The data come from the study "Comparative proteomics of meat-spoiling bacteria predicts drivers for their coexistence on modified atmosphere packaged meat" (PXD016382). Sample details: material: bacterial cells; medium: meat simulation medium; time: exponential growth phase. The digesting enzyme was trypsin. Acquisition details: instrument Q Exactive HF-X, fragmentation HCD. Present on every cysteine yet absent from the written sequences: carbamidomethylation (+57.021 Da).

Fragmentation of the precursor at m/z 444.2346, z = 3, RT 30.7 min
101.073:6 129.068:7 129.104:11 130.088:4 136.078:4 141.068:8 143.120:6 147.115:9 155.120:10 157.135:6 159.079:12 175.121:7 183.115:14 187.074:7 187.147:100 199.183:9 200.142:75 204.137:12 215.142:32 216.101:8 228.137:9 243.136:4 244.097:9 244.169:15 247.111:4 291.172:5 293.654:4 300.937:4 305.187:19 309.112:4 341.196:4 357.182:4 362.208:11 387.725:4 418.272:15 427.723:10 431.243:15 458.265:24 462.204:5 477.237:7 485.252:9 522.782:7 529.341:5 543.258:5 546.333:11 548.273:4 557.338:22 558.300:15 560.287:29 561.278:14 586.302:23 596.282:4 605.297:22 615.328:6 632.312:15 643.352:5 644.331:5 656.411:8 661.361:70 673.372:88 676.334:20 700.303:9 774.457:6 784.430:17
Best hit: TNAEAIAEAERR, probable, 90%
Modifications: none
Elemental formula: C53H91N19O21
Precursor error: +13.7 ppm
Organism: Carnobacterium divergens
Neutral mass: 1329.682 Da
Order not shown by the fragments: T1-N2, E4-R11
Ion assignments: y1 = 175.121; b2 = 216.101; y6-H2O^2 = 357.182; y9^2 = 522.782; y10^2 = 558.300